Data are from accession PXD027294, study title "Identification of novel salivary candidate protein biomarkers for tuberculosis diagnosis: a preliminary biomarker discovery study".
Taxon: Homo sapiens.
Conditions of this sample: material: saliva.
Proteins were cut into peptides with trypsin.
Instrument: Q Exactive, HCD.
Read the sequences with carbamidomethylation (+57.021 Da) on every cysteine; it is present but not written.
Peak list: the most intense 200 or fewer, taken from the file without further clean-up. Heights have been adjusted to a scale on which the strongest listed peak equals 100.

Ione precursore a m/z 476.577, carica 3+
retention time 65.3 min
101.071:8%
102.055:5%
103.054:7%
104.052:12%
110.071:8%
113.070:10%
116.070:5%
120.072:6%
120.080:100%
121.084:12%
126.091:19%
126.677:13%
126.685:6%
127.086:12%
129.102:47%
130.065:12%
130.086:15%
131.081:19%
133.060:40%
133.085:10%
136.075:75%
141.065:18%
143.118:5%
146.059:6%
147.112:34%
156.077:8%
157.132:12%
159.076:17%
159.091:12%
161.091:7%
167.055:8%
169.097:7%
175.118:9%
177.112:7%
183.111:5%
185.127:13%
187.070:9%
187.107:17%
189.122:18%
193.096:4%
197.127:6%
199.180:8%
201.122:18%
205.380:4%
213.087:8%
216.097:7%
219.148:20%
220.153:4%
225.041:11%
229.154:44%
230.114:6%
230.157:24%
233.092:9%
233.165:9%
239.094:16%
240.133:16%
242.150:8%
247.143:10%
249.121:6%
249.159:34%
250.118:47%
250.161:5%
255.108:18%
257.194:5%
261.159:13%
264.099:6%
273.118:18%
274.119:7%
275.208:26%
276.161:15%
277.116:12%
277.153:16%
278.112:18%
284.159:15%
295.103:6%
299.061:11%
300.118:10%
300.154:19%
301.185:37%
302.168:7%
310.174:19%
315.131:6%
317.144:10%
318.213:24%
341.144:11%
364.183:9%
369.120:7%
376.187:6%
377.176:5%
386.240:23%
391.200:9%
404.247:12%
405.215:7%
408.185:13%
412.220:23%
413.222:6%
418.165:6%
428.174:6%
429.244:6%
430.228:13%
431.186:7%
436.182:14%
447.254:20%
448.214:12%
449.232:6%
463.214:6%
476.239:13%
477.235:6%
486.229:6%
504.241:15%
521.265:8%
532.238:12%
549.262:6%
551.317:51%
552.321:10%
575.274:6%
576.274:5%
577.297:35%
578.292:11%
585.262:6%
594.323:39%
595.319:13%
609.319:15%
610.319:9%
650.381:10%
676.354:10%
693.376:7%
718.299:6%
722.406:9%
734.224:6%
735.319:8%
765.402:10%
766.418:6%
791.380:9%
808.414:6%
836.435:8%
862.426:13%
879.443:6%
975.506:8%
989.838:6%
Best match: none found
Neutral mass: 1426.709 Da